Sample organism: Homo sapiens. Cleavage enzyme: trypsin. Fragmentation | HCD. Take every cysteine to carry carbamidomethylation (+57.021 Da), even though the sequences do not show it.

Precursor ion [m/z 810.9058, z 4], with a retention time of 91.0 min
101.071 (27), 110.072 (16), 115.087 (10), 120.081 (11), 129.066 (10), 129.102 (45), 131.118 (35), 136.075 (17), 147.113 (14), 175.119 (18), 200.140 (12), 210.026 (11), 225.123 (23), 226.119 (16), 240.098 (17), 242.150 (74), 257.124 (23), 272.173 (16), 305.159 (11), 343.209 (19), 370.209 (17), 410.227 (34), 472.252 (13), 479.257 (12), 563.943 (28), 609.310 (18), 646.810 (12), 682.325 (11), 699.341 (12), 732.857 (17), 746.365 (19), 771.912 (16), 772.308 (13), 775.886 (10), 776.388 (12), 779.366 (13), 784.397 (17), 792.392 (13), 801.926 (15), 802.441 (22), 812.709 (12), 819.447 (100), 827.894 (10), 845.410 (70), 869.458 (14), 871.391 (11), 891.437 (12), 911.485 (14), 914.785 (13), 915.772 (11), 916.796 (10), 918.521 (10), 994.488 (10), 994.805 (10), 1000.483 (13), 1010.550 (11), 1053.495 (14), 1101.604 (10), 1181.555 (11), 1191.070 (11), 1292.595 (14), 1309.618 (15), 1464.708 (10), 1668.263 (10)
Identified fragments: y7 819.447 | b2 242.150 | y15++ 845.410 | y7++ 410.227 | y15+++ 563.943 | immonium Q 101.071 | int. QQ 257.124 | b2-NH3 225.123 | y3 343.209 | y5 609.310 | y1 175.119 | b3 370.209 | y13++ 732.857 | immonium H 110.072 | int. QP 226.119 | y2 272.173 | b12-NH3 1292.595 | b8 869.458 | y25+++ 914.785 | y4 472.252 | b14++ M+1 776.388 | b12-NH3++ 646.810 | y5++ 305.159 | int. PPMDLQ 682.325 | b14++ 775.886 | y8 918.521 | y13 1464.708
Best hit: LQQQASGRPPMDLQPQSSDEQVPLHEAPR with an M+1 precursor (prob. 0.90)
Mods: none
Molecular formula: C136H219N43O47S
Explained intensity: 55%
Protein match: AP-5 complex subunit sigma-1 (AP5S1, Q9NUS5)
Species: Homo sapiens
Observed mass: 3239.594 Da (M+1 peak)